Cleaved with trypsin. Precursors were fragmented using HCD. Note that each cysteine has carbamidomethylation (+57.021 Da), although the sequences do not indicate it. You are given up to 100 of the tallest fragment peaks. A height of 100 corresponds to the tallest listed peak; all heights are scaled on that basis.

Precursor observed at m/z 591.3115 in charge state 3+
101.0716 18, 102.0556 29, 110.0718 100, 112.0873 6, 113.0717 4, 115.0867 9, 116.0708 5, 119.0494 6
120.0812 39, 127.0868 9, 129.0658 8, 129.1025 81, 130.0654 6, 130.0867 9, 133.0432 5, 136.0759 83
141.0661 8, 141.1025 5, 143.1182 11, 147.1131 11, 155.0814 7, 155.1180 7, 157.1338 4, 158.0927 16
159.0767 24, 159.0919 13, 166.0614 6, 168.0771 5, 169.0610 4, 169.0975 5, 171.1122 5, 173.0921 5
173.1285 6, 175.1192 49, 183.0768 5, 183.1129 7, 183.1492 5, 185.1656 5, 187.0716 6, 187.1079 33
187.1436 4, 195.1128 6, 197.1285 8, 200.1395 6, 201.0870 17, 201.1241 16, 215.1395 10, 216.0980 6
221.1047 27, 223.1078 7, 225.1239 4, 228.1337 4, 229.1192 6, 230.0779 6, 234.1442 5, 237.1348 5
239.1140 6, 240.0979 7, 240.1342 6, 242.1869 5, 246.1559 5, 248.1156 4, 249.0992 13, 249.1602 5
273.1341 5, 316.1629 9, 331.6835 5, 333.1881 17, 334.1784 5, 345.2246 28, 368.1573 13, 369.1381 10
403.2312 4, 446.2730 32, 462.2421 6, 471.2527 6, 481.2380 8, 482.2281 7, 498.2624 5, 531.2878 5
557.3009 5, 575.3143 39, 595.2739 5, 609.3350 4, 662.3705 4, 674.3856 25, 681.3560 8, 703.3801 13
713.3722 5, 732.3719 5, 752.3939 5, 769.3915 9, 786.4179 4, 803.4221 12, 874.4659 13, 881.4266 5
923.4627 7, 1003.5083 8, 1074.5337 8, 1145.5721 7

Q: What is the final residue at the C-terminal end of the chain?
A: R = arginine.

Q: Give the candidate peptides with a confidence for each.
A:
1. QGAELKAAEAEVELSAR [99%]

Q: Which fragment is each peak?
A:
m/z 101.0716: a1
m/z 102.0556: imm E
m/z 112.0873: imm R-17
m/z 158.0927: a2
m/z 168.0771: b2-18
m/z 169.0610: b2-17
m/z 175.1192: y1
m/z 239.1140: b3-18
m/z 240.0979: b3-17
m/z 246.1559: y2
m/z 316.1629: y3-17
m/z 333.1881: y3
m/z 368.1573: b4-18
m/z 369.1381: b4-17
m/z 446.2730: y4
m/z 481.2380: b5-18
m/z 482.2281: b5-17
m/z 557.3009: y5-18
m/z 575.3143: y5
m/z 609.3350: b6-18
m/z 674.3856: y6
m/z 681.3560: b7-17
m/z 752.3939: b8-17
m/z 803.4221: y7
m/z 874.4659: y8
m/z 881.4266: b9-17
m/z 1003.5083: y9
m/z 1074.5337: y10
m/z 1145.5721: y11